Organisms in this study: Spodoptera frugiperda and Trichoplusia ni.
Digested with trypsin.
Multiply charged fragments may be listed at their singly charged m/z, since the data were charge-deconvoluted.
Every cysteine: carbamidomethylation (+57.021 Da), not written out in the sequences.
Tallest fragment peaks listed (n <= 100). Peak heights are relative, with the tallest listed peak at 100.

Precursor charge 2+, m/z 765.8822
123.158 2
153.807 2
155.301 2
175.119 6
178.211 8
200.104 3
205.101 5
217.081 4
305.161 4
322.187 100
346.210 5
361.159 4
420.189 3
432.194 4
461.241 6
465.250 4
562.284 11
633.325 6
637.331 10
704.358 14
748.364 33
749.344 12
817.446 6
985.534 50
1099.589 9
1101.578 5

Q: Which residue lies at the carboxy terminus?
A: Lysine, K.

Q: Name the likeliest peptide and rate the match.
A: TMQANPALAATN[Deamidated]GAAK (prob. 99%)

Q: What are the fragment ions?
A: {"346.21": "y4", "461.24": "y5", "562.28": "y6", "633.33": "y7", "704.36": "y8", "817.45": "y9", "985.53": "y11", "1099.59": "y12", "361.16": "b3", "432.19": "b4", "205.10": "a2", "200.10": "int(GAA)"}

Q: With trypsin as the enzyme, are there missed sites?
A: Count: 0.